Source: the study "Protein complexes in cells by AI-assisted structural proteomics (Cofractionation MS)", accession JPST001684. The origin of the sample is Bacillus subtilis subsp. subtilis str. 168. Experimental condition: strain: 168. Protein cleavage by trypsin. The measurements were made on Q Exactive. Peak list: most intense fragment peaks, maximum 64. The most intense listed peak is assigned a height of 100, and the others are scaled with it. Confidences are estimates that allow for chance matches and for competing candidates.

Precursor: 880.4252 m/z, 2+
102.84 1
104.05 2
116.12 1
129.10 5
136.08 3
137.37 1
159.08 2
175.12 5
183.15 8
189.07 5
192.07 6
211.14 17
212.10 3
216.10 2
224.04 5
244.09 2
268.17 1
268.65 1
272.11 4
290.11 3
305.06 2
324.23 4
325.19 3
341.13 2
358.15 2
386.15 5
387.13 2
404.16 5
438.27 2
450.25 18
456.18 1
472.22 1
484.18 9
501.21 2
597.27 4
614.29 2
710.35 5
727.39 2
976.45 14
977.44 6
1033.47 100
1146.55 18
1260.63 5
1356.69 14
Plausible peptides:
- MGTNPLIGPNEADFGAR (high)
Molecular formula: C75H118N22O25S; Monoisotopic mass: 1758.8359 Da; Share of listed intensity explained: 87%; Cleavages seen: 9 of 16; Taxon: Bacillus subtilis; Observed mass: 1758.836 Da; Peptide ends: one end was not made by the enzyme
Labelled peaks:
102.84 1 unknown
104.05 2 immonium M
116.12 1 unknown
129.10 5 unknown
136.08 3 unknown
137.37 1 unknown
159.08 2 internal-GT
175.12 5 y1+
183.15 8 internal-PL-CO
189.07 5 b2+
192.07 6 unknown
211.14 17 internal-PL
212.10 3 internal-NP
216.10 2 internal-TN
224.04 5 unknown
244.09 2 internal-NE
268.17 1 internal-IGP
268.65 1 unknown
272.11 4 b3-H2O+
290.11 3 b3+
305.06 2 unknown
324.23 4 internal-PLI
325.19 3 internal-NPL
341.13 2 unknown
358.15 2 unknown
386.15 5 b4-H2O+
387.13 2 b4-NH3+
404.16 5 b4+
438.27 2 internal-NPLI
450.25 18 y4+
456.18 1 unknown
472.22 1 unknown
484.18 9 b5-NH3+
501.21 2 b5+
597.27 4 b6-NH3+
614.29 2 b6+
710.35 5 b7-NH3+
727.39 2 b7+
976.45 14 y9+
977.44 6 unknown
1033.47 100 y10+
1146.55 18 y11+
1260.63 5 unknown
1356.69 14 y13+